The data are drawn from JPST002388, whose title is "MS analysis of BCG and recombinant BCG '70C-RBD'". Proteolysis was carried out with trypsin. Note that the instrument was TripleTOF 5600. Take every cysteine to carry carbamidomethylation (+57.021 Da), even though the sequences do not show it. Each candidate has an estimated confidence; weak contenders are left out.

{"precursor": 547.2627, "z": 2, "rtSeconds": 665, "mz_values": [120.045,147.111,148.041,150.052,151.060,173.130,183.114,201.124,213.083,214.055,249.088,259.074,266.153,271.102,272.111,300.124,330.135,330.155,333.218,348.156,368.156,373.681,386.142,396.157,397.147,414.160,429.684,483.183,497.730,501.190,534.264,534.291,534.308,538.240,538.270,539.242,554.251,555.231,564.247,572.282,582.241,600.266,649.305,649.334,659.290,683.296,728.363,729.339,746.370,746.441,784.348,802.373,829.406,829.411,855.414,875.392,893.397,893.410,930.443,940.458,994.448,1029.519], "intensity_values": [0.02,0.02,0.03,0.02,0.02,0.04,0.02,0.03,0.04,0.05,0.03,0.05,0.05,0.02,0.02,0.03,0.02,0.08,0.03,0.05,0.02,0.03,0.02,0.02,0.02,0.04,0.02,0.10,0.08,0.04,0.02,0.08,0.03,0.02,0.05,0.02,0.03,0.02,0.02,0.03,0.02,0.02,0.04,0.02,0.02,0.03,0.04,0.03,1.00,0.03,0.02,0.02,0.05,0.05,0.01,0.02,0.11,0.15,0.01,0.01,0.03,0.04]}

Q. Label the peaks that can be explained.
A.
- 147.111: y1+
- 333.218: y3+
- 534.291: y5+
- 649.305: y6+
- 746.370: y7+
- 373.681: y7++
- 893.397: y8+
- 994.448: y9+
- 497.730: y9++
- 201.124: b2+
- 348.156: b3+
- 728.363: y7-H2O+
- 729.339: y7-NH3+
- 829.406: y8-CH4SO+
- 875.392: y8-H2O+
- 930.443: y9-CH4SO+
- 183.114: b2-H2O+
- 784.348: b8-CH4SO+
- 173.130: a2+
- 249.088: int TM(ox)
- 414.160: int PDSN
- 501.190: int PDSNS

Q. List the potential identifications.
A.
* VTM(ox)PDSNSVK, probability 0.99

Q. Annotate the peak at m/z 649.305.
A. The peak at m/z 649.305 belongs to y6+, i.e. the last 6 residues (DSNSVK), charge 1+.

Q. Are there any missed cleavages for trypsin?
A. Missed sites: 0.

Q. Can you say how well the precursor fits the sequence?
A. Since the calculated m/z is 547.2633, the error works out to -1.2 ppm.

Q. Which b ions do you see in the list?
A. b2 and b3.